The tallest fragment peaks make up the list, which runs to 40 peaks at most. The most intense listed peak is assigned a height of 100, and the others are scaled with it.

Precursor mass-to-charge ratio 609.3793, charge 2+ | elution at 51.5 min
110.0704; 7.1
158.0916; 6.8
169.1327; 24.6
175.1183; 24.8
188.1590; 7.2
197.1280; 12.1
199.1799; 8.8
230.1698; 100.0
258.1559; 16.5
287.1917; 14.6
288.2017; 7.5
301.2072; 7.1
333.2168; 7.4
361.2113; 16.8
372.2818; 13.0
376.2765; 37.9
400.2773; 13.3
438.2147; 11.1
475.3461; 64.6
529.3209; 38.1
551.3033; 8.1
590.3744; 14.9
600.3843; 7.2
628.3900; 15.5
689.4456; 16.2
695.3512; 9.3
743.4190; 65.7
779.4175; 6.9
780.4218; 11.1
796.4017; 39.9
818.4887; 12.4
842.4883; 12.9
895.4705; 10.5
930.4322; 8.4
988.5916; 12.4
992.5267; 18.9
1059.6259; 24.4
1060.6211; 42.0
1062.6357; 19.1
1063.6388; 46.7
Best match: [TMT6plex]-GLEVDVK[TMT6plex]
ID confidence: 99%
Mods: a TMT 6/10/11-plex tag on the N-terminus and a TMT 6/10/11-plex tag on K7
Elemental formula: C49[13C]8H98N10[15N]2O16
Error: +0.6 ppm
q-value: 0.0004
Fragment assignments: 376.2765 (y1), 475.3461 (y2), 590.3744 (y3), 689.4456 (y4), 818.4887 (y5), 287.1917 (b1), 400.2773 (b2), 529.3209 (b3), 628.3900 (b4), 743.4190 (b5), 842.4883 (b6), 372.2818 (a2), 600.3843 (precursor-H2O^2+), 230.1698 (intact tag)

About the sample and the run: Species in the dataset: Homo sapiens and Mus musculus. Recorded for this sample: method: TMT isobaric labelling, high pH reversed-phase fractionation, nanoLC-MS/MS DDA; fraction: fraction 11. Protein cleavage by trypsin. Peptide fragmentation: HCD.